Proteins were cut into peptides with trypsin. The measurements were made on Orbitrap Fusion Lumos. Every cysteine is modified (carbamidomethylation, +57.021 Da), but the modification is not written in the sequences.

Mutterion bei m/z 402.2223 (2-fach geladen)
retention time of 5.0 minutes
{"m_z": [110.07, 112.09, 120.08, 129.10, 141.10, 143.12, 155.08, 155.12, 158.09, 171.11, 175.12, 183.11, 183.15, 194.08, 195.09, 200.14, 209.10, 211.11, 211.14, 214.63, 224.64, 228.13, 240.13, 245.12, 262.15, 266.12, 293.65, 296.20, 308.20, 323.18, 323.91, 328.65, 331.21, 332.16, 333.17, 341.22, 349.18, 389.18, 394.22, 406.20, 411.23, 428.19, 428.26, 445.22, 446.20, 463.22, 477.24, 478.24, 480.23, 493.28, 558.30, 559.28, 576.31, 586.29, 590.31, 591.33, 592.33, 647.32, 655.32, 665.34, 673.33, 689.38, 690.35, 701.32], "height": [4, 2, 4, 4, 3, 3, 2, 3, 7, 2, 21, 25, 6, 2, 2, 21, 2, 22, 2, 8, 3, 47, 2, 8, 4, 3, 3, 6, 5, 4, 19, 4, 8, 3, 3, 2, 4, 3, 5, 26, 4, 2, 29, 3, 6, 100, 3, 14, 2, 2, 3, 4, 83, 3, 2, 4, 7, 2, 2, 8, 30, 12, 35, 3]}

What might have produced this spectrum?
LNLGGSSR (confidence 99%)

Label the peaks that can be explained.
175.12 [y1], 262.15 [y2], 349.18 [y3], 406.20 [y4], 463.22 [y5], 576.31 [y6], 690.35 [y7], 228.13 [b2], 341.22 [b3], 158.09 [y1-NH3], 245.12 [y2-NH3], 332.16 [y3-NH3], 389.18 [y4-NH3], 445.22 [y5-H2O], 446.20 [y5-NH3], 558.30 [y6-H2O], 559.28 [y6-NH3], 673.33 [y7-NH3], 211.11 [b2-NH3], 200.14 [a2], 143.12 [internal-LG-CO], 171.11 [internal-LG], 112.09 [immonium R-NH3]

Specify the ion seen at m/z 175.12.
m/z 175.12 represents y1, namely the last residue (R), charge 1+.

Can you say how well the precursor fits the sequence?
The calculated m/z equals 402.2221; accordingly, the error equals +0.4 ppm.

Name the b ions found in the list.
b2 and b3.

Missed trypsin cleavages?
Missed cleavages: none.